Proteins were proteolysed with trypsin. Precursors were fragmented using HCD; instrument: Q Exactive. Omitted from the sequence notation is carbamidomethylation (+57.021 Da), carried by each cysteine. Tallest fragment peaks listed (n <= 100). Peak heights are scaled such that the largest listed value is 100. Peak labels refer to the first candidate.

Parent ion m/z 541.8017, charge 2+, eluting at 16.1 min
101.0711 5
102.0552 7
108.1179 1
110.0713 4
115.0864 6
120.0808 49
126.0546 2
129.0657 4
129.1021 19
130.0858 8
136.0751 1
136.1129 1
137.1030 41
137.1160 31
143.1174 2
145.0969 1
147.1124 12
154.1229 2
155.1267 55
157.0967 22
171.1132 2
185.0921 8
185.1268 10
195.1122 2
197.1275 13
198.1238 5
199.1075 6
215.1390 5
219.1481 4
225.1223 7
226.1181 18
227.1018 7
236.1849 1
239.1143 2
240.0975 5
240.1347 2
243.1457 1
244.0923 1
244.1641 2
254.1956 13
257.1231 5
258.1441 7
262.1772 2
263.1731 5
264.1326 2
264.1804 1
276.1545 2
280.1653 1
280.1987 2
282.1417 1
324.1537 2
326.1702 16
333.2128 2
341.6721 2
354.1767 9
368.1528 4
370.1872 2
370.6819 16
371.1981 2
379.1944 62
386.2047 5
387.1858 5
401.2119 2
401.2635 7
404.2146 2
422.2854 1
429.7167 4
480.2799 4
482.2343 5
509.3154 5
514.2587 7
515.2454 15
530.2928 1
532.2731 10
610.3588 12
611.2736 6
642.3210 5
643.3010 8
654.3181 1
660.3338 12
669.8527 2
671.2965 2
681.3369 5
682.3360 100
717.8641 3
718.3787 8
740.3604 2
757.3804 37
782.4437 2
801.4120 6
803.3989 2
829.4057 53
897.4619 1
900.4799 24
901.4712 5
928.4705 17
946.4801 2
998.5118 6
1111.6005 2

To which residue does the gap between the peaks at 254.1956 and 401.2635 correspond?
Peak-to-peak difference 147.0679; matches phenylalanine (F), residue mass 147.0684.

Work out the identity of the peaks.
102.0552,Imm-E
120.0808,Imm-F
137.1160,y1-H2O
155.1267,y1
236.1849,y2-H2O
254.1956,y2
263.1731,b2-NH3
280.1987,b2
341.6721,b6 2+
401.2635,y3
480.2799,b4
682.3360,b6
801.4120,a7
803.3989,y7
829.4057,b7
900.4799,a8
928.4705,b8

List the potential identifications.
LR[+10.0083]AESDFVK[+8.0142]
Est. probability: 98%
Other candidates: nothing close